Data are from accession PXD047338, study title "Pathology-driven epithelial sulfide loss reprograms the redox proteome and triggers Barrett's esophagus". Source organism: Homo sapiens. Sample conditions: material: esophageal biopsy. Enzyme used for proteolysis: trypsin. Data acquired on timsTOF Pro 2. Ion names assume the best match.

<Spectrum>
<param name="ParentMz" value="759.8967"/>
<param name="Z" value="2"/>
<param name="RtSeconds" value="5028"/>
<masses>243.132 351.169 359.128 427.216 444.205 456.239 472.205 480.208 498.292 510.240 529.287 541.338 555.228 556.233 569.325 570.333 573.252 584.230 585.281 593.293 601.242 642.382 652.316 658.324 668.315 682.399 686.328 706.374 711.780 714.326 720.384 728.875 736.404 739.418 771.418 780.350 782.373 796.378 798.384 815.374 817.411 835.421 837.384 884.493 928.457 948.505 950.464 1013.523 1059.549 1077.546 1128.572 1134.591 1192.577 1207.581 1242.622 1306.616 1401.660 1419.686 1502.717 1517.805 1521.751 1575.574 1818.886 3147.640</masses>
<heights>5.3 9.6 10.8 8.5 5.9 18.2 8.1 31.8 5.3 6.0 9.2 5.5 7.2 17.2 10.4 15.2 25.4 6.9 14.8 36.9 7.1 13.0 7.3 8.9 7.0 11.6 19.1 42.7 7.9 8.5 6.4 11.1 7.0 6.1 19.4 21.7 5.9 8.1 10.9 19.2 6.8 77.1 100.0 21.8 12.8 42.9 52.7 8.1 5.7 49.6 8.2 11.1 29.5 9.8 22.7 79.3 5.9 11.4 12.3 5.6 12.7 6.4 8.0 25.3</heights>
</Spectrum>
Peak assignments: 837.384 [y8], 950.464 [y9], 780.350 [y7], 456.239 [b5], 682.399 [b7], 1134.591 [y11], 569.325 [b6], 739.418 [b8]
Sequence: AALEALLGGGEQAYR
Conf.: 90%
Lower-ranked matches: none
Formula: C66H107N19O22
Mass error: -3.3 ppm
Bonds covered: 5 of 14
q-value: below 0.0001
From protein: Protein FAM83F (FAM83F, Q8NEG4)
Residues: 33-47
Organism: Homo sapiens
Precursor neutral mass: 1517.779 Da
Probable co-eluting peptide: TLNDELEIIEGM[Oxidation]K/2 at m/z 760.88, with 351.169 [y3], 444.205 [b4], 480.208 [y4], 573.252 [b5], 593.293 [y5], 686.328 [b6], 706.374 [y6], 815.374 [b7], 835.421 [y7], 928.457 [b8], 948.505 [y8], 1077.546 [y9], 1192.577 [y10], 1306.616 [y11], 1419.686 [y12]